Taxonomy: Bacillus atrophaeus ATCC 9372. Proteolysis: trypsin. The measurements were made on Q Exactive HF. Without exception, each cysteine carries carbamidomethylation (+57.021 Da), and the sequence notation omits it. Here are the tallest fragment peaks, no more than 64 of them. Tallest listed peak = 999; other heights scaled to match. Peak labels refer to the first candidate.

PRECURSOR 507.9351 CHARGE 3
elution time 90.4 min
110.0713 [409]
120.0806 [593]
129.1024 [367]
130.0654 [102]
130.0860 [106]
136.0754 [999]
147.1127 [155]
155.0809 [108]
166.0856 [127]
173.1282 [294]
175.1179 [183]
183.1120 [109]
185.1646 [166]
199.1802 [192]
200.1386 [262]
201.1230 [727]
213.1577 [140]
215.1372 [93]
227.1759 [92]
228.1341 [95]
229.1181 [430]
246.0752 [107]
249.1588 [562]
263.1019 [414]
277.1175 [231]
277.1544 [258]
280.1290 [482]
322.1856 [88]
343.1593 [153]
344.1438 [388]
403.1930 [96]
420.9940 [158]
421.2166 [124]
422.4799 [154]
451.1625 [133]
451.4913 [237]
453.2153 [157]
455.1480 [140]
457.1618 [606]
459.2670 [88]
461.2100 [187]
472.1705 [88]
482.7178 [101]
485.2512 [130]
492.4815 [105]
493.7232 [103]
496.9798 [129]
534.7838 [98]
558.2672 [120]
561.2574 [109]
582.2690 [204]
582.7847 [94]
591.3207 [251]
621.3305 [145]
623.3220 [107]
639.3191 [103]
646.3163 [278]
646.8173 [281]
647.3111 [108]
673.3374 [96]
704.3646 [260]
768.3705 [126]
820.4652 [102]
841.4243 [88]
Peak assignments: 175.1179 -> y1, 322.1856 -> y2, 621.3305 -> y5, 768.3705 -> y6, 453.2153 -> y7^2, 623.3220 -> y10^2, 277.1544 -> b2, 704.3646 -> y6-CH4SO, 841.4243 -> y7-CH4SO, 421.2166 -> y7-CH4SO^2, 558.2672 -> y9-NH3^2, 591.3207 -> y10-CH4SO^2, 249.1588 -> a2, 110.0713 -> immonium H, 120.0806 -> immonium F, 136.0754 -> immonium Y
Putative peptide: LYLLNHM(ox)LEGFR
Confidence: very strong
Modified residues: oxidation on M7
Error: +1.6 ppm
Share of listed intensity explained: 33%
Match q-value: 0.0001
Protein match: Oligopeptidase F (BATR1942_03410, A0ABM5LV82)
Stretches of unproven order: L1-Y2, L3-N5, L8-G10